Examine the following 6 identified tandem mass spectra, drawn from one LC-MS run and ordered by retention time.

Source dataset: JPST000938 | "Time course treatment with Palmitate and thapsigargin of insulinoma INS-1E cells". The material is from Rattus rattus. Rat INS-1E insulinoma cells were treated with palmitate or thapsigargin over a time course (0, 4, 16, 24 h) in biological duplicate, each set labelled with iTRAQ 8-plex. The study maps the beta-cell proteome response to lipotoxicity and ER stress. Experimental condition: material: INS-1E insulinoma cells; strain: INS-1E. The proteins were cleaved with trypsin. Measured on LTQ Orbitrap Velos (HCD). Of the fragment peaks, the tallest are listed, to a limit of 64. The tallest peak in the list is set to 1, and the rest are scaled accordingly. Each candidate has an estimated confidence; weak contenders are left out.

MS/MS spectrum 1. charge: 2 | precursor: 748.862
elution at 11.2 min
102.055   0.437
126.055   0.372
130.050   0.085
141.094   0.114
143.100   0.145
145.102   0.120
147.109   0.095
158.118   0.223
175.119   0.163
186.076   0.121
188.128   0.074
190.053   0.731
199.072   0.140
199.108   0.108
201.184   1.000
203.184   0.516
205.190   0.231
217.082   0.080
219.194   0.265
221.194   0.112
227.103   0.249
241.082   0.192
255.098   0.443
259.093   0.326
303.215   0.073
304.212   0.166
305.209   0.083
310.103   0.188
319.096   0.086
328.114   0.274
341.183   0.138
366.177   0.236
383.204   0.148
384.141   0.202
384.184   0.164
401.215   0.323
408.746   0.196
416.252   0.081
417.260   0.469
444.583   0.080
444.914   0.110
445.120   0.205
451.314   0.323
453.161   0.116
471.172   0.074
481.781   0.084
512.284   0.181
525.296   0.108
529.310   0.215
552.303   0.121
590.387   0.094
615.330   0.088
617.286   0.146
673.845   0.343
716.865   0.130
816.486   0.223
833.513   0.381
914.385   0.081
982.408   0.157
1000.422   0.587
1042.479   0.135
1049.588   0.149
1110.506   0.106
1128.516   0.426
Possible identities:
1. (ac)-M(ox)EESEPERK(itraq8) [secure, 99%]
Interpreted peaks:
102.055   0.437 (immonium E)
126.055   0.372 (?)
130.050   0.085 (?)
141.094   0.114 (?)
143.100   0.145 (?)
145.102   0.120 (?)
147.109   0.095 (?)
158.118   0.223 (?)
175.119   0.163 (?)
186.076   0.121 (?)
188.128   0.074 (?)
190.053   0.731 (b1)
199.072   0.140 (?)
199.108   0.108 (?)
201.184   1.000 (?)
203.184   0.516 (?)
205.190   0.231 (?)
217.082   0.080 (?)
219.194   0.265 (?)
221.194   0.112 (?)
227.103   0.249 (?)
241.082   0.192 (?)
255.098   0.443 (b2-CH4SO)
259.093   0.326 (?)
303.215   0.073 (?)
304.212   0.166 (?)
305.209   0.083 (intact tag)
310.103   0.188 (?)
319.096   0.086 (b2)
328.114   0.274 (?)
341.183   0.138 (?)
366.177   0.236 (?)
383.204   0.148 (int. PER)
384.141   0.202 (b3-CH4SO)
384.184   0.164 (?)
401.215   0.323 (?)
408.746   0.196 (y4-NH3^2+)
416.252   0.081 (?)
417.260   0.469 (y4^2+)
444.583   0.080 (?)
444.914   0.110 (?)
445.120   0.205 (?)
451.314   0.323 (y1)
453.161   0.116 (?)
471.172   0.074 (b4-CH4SO)
481.781   0.084 (y5^2+)
512.284   0.181 (?)
525.296   0.108 (y6^2+)
529.310   0.215 (?)
552.303   0.121 (?)
590.387   0.094 (y2-NH3)
615.330   0.088 (?)
617.286   0.146 (?)
673.845   0.343 (?)
716.865   0.130 (precursor-CH4SO^2+)
816.486   0.223 (y4-NH3)
833.513   0.381 (y4)
914.385   0.081 (?)
982.408   0.157 (b8-CH4SO)
1000.422   0.587 (?)
1042.479   0.135 (?)
1049.588   0.149 (y6)
1110.506   0.106 (?)
1128.516   0.426 (?)

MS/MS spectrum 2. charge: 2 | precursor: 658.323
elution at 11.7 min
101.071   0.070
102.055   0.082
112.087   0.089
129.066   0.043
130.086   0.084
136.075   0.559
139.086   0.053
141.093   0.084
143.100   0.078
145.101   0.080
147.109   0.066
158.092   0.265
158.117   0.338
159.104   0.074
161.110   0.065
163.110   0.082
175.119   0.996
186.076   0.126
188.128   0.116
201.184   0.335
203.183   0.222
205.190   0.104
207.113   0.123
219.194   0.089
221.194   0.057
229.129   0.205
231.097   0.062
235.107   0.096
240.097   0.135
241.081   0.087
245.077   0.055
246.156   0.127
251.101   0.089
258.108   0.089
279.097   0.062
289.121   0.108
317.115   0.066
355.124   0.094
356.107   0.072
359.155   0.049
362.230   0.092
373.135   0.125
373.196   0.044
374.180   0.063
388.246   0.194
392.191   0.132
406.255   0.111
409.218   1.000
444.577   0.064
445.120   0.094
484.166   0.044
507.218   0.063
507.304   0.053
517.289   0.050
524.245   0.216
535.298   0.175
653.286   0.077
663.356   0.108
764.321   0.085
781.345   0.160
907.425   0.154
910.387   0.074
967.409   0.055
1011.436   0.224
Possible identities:
1. (itraq8)-TEQEDYAR [secure, 99%]
Interpreted peaks:
101.071   0.070 (immonium Q)
102.055   0.082 (immonium E)
112.087   0.089 (immonium R-NH3)
129.066   0.043 (?)
130.086   0.084 (?)
136.075   0.559 (immonium Y)
139.086   0.053 (?)
141.093   0.084 (?)
143.100   0.078 (?)
145.101   0.080 (?)
147.109   0.066 (?)
158.092   0.265 (y1-NH3)
158.117   0.338 (?)
159.104   0.074 (?)
161.110   0.065 (?)
163.110   0.082 (?)
175.119   0.996 (y1)
186.076   0.126 (?)
188.128   0.116 (?)
201.184   0.335 (?)
203.183   0.222 (?)
205.190   0.104 (?)
207.113   0.123 (int. YA-CO)
219.194   0.089 (?)
221.194   0.057 (?)
229.129   0.205 (y2-NH3)
231.097   0.062 (?)
235.107   0.096 (int. YA)
240.097   0.135 (int. EQ-H2O)
241.081   0.087 (?)
245.077   0.055 (int. ED)
246.156   0.127 (y2)
251.101   0.089 (int. DY-CO)
258.108   0.089 (int. EQ)
279.097   0.062 (int. DY)
289.121   0.108 (?)
317.115   0.066 (?)
355.124   0.094 (int. QED-H2O)
356.107   0.072 (?)
359.155   0.049 (?)
362.230   0.092 (?)
373.135   0.125 (int. QED)
373.196   0.044 (?)
374.180   0.063 (?)
388.246   0.194 (?)
392.191   0.132 (y3-NH3)
406.255   0.111 (b1)
409.218   1.000 (y3)
444.577   0.064 (?)
445.120   0.094 (?)
484.166   0.044 (?)
507.218   0.063 (y4-NH3)
507.304   0.053 (a2)
517.289   0.050 (b2-H2O)
524.245   0.216 (y4)
535.298   0.175 (b2)
653.286   0.077 (y5)
663.356   0.108 (b3)
764.321   0.085 (y6-NH3)
781.345   0.160 (y6)
907.425   0.154 (b5)
910.387   0.074 (y7)
967.409   0.055 (?)
1011.436   0.224 (?)

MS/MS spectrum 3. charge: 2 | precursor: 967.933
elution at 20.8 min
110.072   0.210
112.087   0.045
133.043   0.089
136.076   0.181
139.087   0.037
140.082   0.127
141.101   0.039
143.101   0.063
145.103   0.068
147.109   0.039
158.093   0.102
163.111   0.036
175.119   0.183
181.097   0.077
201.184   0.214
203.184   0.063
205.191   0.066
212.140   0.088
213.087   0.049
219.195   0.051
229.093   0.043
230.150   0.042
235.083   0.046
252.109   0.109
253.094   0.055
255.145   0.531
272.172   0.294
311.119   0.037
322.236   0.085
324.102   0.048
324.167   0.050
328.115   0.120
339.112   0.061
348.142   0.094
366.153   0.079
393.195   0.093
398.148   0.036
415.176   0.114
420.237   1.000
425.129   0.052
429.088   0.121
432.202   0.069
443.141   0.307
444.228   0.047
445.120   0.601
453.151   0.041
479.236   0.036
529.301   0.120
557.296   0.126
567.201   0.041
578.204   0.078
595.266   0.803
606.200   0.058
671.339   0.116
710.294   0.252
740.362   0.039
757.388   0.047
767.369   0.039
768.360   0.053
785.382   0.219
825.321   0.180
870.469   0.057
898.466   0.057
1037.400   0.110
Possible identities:
1. (itraq8)-DHNNLPDDDYC(cam)PR [secure, 99%]
Interpreted peaks:
110.072   0.210 (immonium H)
112.087   0.045 (immonium R-NH3)
133.043   0.089 (immonium C(cam))
136.076   0.181 (immonium Y)
139.087   0.037 (?)
140.082   0.127 (?)
141.101   0.039 (?)
143.101   0.063 (?)
145.103   0.068 (?)
147.109   0.039 (?)
158.093   0.102 (y1-NH3)
163.111   0.036 (?)
175.119   0.183 (y1)
181.097   0.077 (?)
201.184   0.214 (?)
203.184   0.063 (?)
205.191   0.066 (?)
212.140   0.088 (?)
213.087   0.049 (int. PD)
219.195   0.051 (?)
229.093   0.043 (int. NN)
230.150   0.042 (?)
235.083   0.046 (?)
252.109   0.109 (int. HN)
253.094   0.055 (?)
255.145   0.531 (y2-NH3)
272.172   0.294 (y2)
311.119   0.037 (?)
322.236   0.085 (?)
324.102   0.048 (int. YC(cam))
324.167   0.050 (?)
328.115   0.120 (int. PDD)
339.112   0.061 (?)
348.142   0.094 (?)
366.153   0.079 (int. HNN)
393.195   0.093 (?)
398.148   0.036 (?)
415.176   0.114 (y3-NH3)
420.237   1.000 (b1)
425.129   0.052 (?)
429.088   0.121 (?)
432.202   0.069 (y3)
443.141   0.307 (int. PDDD)
444.228   0.047 (?)
445.120   0.601 (?)
453.151   0.041 (?)
479.236   0.036 (int. HNNL)
529.301   0.120 (a2)
557.296   0.126 (b2)
567.201   0.041 (?)
578.204   0.078 (?)
595.266   0.803 (y4)
606.200   0.058 (int. PDDDY)
671.339   0.116 (b3)
710.294   0.252 (y5)
740.362   0.039 (?)
757.388   0.047 (a4)
767.369   0.039 (b4-H2O)
768.360   0.053 (b4-NH3)
785.382   0.219 (b4)
825.321   0.180 (y6)
870.469   0.057 (a5)
898.466   0.057 (b5)
1037.400   0.110 (y8)

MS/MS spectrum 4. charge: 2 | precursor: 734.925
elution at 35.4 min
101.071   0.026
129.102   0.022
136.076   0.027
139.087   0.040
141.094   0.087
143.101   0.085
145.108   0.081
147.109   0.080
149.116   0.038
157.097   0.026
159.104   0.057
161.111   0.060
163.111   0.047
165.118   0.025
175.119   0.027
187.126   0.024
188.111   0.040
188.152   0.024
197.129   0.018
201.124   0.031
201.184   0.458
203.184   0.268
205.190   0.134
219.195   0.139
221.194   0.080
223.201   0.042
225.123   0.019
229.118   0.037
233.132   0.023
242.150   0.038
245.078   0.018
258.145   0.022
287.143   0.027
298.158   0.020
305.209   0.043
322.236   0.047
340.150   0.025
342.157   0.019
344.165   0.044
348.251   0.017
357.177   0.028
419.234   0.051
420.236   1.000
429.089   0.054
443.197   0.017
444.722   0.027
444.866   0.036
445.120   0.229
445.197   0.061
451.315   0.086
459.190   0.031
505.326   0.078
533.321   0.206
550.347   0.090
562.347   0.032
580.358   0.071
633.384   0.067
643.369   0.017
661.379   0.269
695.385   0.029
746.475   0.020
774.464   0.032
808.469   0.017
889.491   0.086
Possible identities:
1. (itraq8)-DLQLDEK(itraq8) [secure, 99%]
Interpreted peaks:
101.071   0.026 (immonium Q)
129.102   0.022 (?)
136.076   0.027 (?)
139.087   0.040 (?)
141.094   0.087 (?)
143.101   0.085 (?)
145.108   0.081 (?)
147.109   0.080 (?)
149.116   0.038 (?)
157.097   0.026 (?)
159.104   0.057 (?)
161.111   0.060 (?)
163.111   0.047 (?)
165.118   0.025 (?)
175.119   0.027 (?)
187.126   0.024 (?)
188.111   0.040 (?)
188.152   0.024 (?)
197.129   0.018 (?)
201.124   0.031 (?)
201.184   0.458 (?)
203.184   0.268 (?)
205.190   0.134 (?)
219.195   0.139 (?)
221.194   0.080 (?)
223.201   0.042 (?)
225.123   0.019 (?)
229.118   0.037 (?)
233.132   0.023 (?)
242.150   0.038 (?)
245.078   0.018 (?)
258.145   0.022 (?)
287.143   0.027 (?)
298.158   0.020 (?)
305.209   0.043 (intact tag)
322.236   0.047 (?)
340.150   0.025 (?)
342.157   0.019 (?)
344.165   0.044 (?)
348.251   0.017 (?)
357.177   0.028 (int. QLD)
419.234   0.051 (?)
420.236   1.000 (b1)
429.089   0.054 (?)
443.197   0.017 (?)
444.722   0.027 (?)
444.866   0.036 (?)
445.120   0.229 (?)
445.197   0.061 (?)
451.315   0.086 (y1)
459.190   0.031 (?)
505.326   0.078 (a2)
533.321   0.206 (b2)
550.347   0.090 (?)
562.347   0.032 (y2-H2O)
580.358   0.071 (y2)
633.384   0.067 (a3)
643.369   0.017 (b3-H2O)
661.379   0.269 (b3)
695.385   0.029 (y3)
746.475   0.020 (a4)
774.464   0.032 (b4)
808.469   0.017 (y4)
889.491   0.086 (b5)

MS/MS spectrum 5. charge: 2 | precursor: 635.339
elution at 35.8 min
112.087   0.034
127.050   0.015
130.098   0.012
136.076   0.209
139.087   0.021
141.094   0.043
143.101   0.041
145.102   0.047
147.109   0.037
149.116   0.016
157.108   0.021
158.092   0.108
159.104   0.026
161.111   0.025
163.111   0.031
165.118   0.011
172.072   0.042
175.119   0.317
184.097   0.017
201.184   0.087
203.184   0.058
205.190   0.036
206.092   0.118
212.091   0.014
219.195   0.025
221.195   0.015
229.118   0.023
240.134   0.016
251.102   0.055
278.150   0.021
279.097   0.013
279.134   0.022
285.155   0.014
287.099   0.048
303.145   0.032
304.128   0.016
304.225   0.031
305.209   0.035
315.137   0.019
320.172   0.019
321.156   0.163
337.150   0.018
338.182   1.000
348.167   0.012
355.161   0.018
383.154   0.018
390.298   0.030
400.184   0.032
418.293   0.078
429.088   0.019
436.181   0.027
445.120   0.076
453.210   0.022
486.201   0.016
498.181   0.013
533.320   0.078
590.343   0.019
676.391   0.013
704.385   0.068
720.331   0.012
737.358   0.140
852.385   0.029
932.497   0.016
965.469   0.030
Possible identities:
1. (itraq8)-IDGNLDYR [secure, 99%]
Interpreted peaks:
112.087   0.034 (immonium R-NH3)
127.050   0.015 (?)
130.098   0.012 (?)
136.076   0.209 (immonium Y)
139.087   0.021 (?)
141.094   0.043 (?)
143.101   0.041 (?)
145.102   0.047 (?)
147.109   0.037 (?)
149.116   0.016 (?)
157.108   0.021 (y1-H2O)
158.092   0.108 (y1-NH3)
159.104   0.026 (?)
161.111   0.025 (?)
163.111   0.031 (?)
165.118   0.011 (?)
172.072   0.042 (int. GN)
175.119   0.317 (y1)
184.097   0.017 (?)
201.184   0.087 (?)
203.184   0.058 (?)
205.190   0.036 (?)
206.092   0.118 (?)
212.091   0.014 (?)
219.195   0.025 (?)
221.195   0.015 (?)
229.118   0.023 (int. LD)
240.134   0.016 (?)
251.102   0.055 (int. DY-CO)
278.150   0.021 (?)
279.097   0.013 (int. DY)
279.134   0.022 (?)
285.155   0.014 (int. GNL)
287.099   0.048 (int. DGN)
303.145   0.032 (?)
304.128   0.016 (?)
304.225   0.031 (?)
305.209   0.035 (intact tag)
315.137   0.019 (?)
320.172   0.019 (y2-H2O)
321.156   0.163 (y2-NH3)
337.150   0.018 (?)
338.182   1.000 (y2)
348.167   0.012 (?)
355.161   0.018 (?)
383.154   0.018 (?)
390.298   0.030 (a1)
400.184   0.032 (int. DGNL)
418.293   0.078 (b1)
429.088   0.019 (?)
436.181   0.027 (y3-NH3)
445.120   0.076 (?)
453.210   0.022 (y3)
486.201   0.016 (?)
498.181   0.013 (?)
533.320   0.078 (b2)
590.343   0.019 (b3)
676.391   0.013 (a4)
704.385   0.068 (b4)
720.331   0.012 (y6-NH3)
737.358   0.140 (y6)
852.385   0.029 (y7)
932.497   0.016 (b6)
965.469   0.030 (?)

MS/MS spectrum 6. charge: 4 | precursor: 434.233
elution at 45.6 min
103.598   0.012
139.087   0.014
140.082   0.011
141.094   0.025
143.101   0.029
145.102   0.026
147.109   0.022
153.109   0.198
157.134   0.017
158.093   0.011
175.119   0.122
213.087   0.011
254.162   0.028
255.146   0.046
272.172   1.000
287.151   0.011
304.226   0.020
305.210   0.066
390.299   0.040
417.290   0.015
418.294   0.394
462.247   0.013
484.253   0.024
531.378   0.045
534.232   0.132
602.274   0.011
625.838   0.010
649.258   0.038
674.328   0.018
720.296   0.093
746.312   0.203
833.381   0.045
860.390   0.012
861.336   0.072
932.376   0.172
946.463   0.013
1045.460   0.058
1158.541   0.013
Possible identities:
1. (itraq8)-LIADFRDDPDPR [probable, 90%]
Interpreted peaks:
103.598   0.012 (?)
139.087   0.014 (?)
140.082   0.011 (?)
141.094   0.025 (?)
143.101   0.029 (?)
145.102   0.026 (?)
147.109   0.022 (?)
153.109   0.198 (?)
157.134   0.017 (?)
158.093   0.011 (y1-NH3)
175.119   0.122 (y1)
213.087   0.011 (int. DP)
254.162   0.028 (y2-H2O)
255.146   0.046 (y2-NH3)
272.172   1.000 (y2)
287.151   0.011 (?)
304.226   0.020 (?)
305.210   0.066 (intact tag)
390.299   0.040 (a1)
417.290   0.015 (?)
418.294   0.394 (b1)
462.247   0.013 (?)
484.253   0.024 (y4)
531.378   0.045 (b2)
534.232   0.132 (int. DFRD)
602.274   0.011 (y10^2+)
625.838   0.010 (b8^2+)
649.258   0.038 (?)
674.328   0.018 (?)
720.296   0.093 (?)
746.312   0.203 (?)
833.381   0.045 (?)
860.390   0.012 (?)
861.336   0.072 (?)
932.376   0.172 (?)
946.463   0.013 (?)
1045.460   0.058 (?)
1158.541   0.013 (?)